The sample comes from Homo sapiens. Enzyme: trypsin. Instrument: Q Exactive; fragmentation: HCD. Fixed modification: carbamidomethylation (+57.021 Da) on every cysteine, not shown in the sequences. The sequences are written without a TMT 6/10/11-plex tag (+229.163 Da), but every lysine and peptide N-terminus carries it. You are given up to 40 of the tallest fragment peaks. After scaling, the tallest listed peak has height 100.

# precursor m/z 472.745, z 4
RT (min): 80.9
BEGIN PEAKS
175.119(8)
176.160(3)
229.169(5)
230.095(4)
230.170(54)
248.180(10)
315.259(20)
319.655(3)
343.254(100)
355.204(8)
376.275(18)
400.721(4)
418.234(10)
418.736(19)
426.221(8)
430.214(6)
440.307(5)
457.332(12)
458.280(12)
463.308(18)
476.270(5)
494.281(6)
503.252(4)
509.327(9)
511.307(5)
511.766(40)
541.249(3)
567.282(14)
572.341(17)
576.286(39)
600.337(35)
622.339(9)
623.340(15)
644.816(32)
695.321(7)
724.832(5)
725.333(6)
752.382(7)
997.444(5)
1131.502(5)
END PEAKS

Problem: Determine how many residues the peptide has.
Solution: 11 residues.

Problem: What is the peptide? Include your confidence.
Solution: LPCHENRECSK
Match probability: 99%

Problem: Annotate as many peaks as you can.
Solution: 230.170: whole tag, 315.259: a1, 343.254: b1, 376.275: y1, 430.214: y8 3+, 440.307: b2, 463.308: y2, 503.252: y6-NH3 2+, 511.766: y6 2+, 567.282: y7-H2O 2+, 572.341: a3, 576.286: y7 2+, 600.337: b3, 623.340: y3, 644.816: y8 2+, 724.832: y9 2+, 725.333: y9 2+ isotope, 752.382: y4